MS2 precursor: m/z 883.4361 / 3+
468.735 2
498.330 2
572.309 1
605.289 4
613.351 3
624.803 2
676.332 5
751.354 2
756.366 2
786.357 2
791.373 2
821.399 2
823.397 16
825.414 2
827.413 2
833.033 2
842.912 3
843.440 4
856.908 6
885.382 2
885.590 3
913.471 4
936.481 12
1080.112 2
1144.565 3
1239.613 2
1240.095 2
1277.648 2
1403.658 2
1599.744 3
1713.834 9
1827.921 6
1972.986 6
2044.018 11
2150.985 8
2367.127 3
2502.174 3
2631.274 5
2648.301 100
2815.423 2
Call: AVLK[hydroxyisobutyryl]DPNDHTVC[Carbamidomethyl]YLLFANQSEK (confidence 35%); alternatively another sequence or form (confidence 65%)
Precursor neutral mass: 2647.286 Da
Fragment ions:
468.735 2 y8 2+
498.330 2 b4
572.309 1 n/a
605.289 4 y5
613.351 3 b5
624.803 2 n/a
676.332 5 y6
751.354 2 n/a
756.366 2 n/a
786.357 2 n/a
791.373 2 b13-H2O 2+
821.399 2 n/a
823.397 16 y7
825.414 2 n/a
827.413 2 n/a
833.033 2 n/a
842.912 3 n/a
843.440 4 n/a
856.908 6 b14 2+
885.382 2 n/a
885.590 3 n/a
913.471 4 b15 2+
936.481 12 y8
1080.112 2 n/a
1144.565 3 n/a
1239.613 2 y20 2+
1240.095 2 n/a
1277.648 2 n/a
1403.658 2 n/a
1599.744 3 b13
1713.834 9 n/a
1827.921 6 n/a
1972.986 6 b16
2044.018 11 b17
2150.985 8 y18
2367.127 3 n/a
2502.174 3 b21
2631.274 5 n/a
2648.301 100 precursor
2815.423 2 n/a

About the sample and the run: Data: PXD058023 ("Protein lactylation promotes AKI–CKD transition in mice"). This sample is of Mus musculus origin. Sample conditions: material: kidney. Proteolysis: trypsin. MS instrument: timsTOF Pro. Fragments with a clear isotope pattern were recalculated as singly charged ions.